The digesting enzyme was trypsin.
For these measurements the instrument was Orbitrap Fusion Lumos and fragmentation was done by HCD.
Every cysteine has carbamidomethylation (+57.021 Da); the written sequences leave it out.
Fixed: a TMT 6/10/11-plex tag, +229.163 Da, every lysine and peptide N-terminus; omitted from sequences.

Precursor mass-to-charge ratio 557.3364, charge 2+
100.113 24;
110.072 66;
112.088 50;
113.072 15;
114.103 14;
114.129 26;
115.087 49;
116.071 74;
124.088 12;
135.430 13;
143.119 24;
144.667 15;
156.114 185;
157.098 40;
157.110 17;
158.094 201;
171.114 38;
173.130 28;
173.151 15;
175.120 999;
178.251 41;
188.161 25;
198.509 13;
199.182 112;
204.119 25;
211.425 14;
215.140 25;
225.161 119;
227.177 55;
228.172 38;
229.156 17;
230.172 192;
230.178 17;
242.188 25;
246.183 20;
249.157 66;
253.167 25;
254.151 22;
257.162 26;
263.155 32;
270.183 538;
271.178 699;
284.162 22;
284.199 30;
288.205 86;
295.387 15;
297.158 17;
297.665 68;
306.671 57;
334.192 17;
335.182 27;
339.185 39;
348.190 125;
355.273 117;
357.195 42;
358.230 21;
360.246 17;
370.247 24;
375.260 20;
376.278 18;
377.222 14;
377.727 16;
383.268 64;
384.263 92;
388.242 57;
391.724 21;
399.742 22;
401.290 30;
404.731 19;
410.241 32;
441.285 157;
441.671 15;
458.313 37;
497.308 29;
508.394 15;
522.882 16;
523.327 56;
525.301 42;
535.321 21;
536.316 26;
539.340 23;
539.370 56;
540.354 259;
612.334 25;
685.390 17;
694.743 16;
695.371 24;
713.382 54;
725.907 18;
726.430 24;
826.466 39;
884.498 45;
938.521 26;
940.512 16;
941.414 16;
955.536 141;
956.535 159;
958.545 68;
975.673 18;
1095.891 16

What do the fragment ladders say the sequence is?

The uncharged mass of the precursor at m/z 557.3364 (2+) is 1112.658 Da.

We read the y series from the C-terminus, starting from water plus a proton (19.018):
y1 175.120: +156.102 = R
y2 288.205: +113.085 = L/I
y3 401.290: +113.085 = L/I
y(n) 726.430: +325.140 = a stretch of undetermined residues
The gap from the last y ion to the whole peptide (MH+) is 387.24, which corresponds to a mass that would fit A + S, or G + T, after taking off the terminal +229.16

Series: b; read from: N-terminus; start: a proton (1.007):
b2 388.242: +387.235 = a mass that would fit A + S, or G + T, after taking off the terminal +229.16
b3 525.301: +137.059 = H
b4 612.334: +87.033 = S
b5 713.382: +101.048 = T
b6 826.466: +113.084 = L/I
Taking water and the last b ion from MH+ leaves 269.19 = a mass that would fit L/I + R

Putting the steps together: {387.235}HSTLLR. This is not a full sequence. L = Leu or Ile.

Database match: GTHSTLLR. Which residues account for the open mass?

[+229.1629]-GT weighs 387.232, for the gap of 387.235.
Peptide mass: 1112.650 Da (calculated).

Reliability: 0.98
Explained peaks:
175.120	y1
271.178	y2-NH3
158.094	y1-NH3
230.172	cleaved tag
348.190	b5-H2O^2
199.182	internal LL-CO
384.263	y3-NH3
288.205	y2
297.665	b4-H2O^2
110.072	immonium H
306.671	b4^2
388.242	b2
227.177	internal LL
713.382	b5
112.088	immonium R-NH3
357.195	b5^2
525.301	b3
826.466	b6
401.290	y3
497.308	a3
612.334	b4
215.140	internal TL
695.371	b5-H2O
726.430	y6
404.731	b6-H2O^2
360.246	a2
157.110	y1-H2O
685.390	a5